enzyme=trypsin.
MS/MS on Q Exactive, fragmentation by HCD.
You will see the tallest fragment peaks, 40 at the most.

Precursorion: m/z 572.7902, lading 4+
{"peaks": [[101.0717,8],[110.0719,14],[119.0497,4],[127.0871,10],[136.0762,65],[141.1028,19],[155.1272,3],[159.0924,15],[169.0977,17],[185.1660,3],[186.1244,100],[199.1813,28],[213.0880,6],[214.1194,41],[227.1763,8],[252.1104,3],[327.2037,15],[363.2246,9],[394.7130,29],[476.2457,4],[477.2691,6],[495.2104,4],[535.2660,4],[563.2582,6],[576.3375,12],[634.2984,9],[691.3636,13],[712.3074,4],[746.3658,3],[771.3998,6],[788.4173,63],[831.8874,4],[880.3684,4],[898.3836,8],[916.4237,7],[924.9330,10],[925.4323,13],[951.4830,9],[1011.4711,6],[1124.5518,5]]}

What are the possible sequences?
NVIIWGNHSSTQYPDVNHAK[Label:13C(6)15N(2)] (prob. 99%)

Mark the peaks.
a2+ = 186.1244, imm(Y) = 136.0762, y7+ = 788.4173, b2+ = 214.1194, y7++ = 394.7130, int(II-CO) = 199.1813, imm(W) = 159.0924, b3+ = 327.2037, imm(H) = 110.0719, y16++ 13C = 925.4323, y6+ = 691.3636, y5+ = 576.3375, y16++ = 924.9330, y8+ = 951.4830, int(PDVNHA) = 634.2984, y3+ = 363.2246, imm(Q) = 101.0717, int(II) = 227.1763, y16-NH3++ = 916.4237, y4+ = 477.2691, int(PDVNH) = 563.2582, int(PD) = 213.0880, y8++ = 476.2457, int(WGNH) = 495.2104, y15++ = 831.8874, y1+ = 155.1272, int(NH) = 252.1104, y13++ = 746.3658

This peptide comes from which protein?
Malate dehydrogenase, cytoplasmic (MDH1, P40925), residues 180 to 199.

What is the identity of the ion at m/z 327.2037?
m/z 327.2037 is labelled b3+, which refers to the first 3 residues (NVI), charge 1+.

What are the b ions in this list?
b2 and b3.

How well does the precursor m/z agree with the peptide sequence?
Theoretical m/z 572.7879; mass error +4.0 ppm.